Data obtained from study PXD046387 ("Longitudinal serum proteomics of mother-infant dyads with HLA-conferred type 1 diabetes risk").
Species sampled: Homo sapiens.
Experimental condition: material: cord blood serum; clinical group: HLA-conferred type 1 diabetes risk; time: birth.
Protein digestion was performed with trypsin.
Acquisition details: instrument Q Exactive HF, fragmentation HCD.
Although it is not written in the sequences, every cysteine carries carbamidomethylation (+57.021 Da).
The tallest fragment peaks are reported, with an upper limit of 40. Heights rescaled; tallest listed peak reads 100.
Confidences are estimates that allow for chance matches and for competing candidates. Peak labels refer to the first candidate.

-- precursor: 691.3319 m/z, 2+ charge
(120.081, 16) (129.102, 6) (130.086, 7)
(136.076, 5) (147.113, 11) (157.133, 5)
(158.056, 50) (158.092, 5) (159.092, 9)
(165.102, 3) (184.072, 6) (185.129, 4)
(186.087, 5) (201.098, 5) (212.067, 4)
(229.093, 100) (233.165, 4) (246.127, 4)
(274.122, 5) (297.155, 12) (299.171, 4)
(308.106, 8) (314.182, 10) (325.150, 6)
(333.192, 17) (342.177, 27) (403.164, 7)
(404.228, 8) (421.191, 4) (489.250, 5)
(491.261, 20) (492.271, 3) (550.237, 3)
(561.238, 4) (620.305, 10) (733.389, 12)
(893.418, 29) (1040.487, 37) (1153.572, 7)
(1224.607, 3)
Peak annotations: 147.113 y1, 333.192 y2, 404.228 y3, 491.261 y4, 620.305 y5, 733.389 y6, 893.418 y7, 1040.487 y8, 1153.572 y9, 1224.607 y10, 158.056 b1, 229.093 b2, 342.177 b3, 489.250 b4, 129.102 y1-H2O, 130.086 y1-NH3, 212.067 b2-NH3, 325.150 b3-NH3, 201.098 a2, 314.182 a3, 157.133 int(AL-CO), 185.129 int(AL), 246.127 int(CL-CO), 274.122 int(CL), 308.106 int(FC), 403.164 int(CLE), 421.191 int(LFC), 550.237 int(FCLE), 120.081 imm F, 159.092 imm W
Hits:
1) [Carbamyl]-NALFCLESAWK 0.85
PTMs: carbamylation on the N-terminus
Molecular formula: C62H92N16O18S
Monoisotopic mass: 1380.6496 Da
Error: -0.3 ppm
Share of listed intensity explained: 90%
Cleavages seen: 10 of 10
From protein: Alpha-2-macroglobulin (A2M, P01023)
Position in protein: 1123-1133
Organism: Homo sapiens
Measured neutral mass: 1380.649 Da
Residues whose order the peaks leave open: none